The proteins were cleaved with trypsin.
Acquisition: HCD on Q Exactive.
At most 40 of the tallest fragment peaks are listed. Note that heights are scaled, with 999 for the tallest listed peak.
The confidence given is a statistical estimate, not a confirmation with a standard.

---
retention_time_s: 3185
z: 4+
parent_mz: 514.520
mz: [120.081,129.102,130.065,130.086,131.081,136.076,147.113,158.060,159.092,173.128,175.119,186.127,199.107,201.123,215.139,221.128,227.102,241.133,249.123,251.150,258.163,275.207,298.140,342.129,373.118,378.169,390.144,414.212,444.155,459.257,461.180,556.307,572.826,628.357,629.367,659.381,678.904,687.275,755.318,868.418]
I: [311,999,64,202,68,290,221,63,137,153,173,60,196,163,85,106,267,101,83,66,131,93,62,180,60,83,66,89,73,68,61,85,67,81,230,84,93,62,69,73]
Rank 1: ANGM[Oxidation]APEIPEDLYHLIKK (prob. 90%)
PTMs: oxidation on M4
Bonds covered: 6 of 17
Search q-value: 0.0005
Measured neutral mass: 2054.051 Da
Order not fixed by the main ion series: A1-M4, P6-E7, P9-I16
Peak identities:
* 147.11 = y1
* 275.21 = y2
* 628.36 = y10++
* 390.14 = b4
* 461.18 = b5
* 687.28 = b7
* 129.10 = y1-H2O
* 130.09 = y1-NH3
* 373.12 = b4-NH3
* 444.16 = b5-NH3
* 298.14 = int. APE
* 342.13 = int. PED
* 414.21 = int. LYH
* 136.08 = immonium Y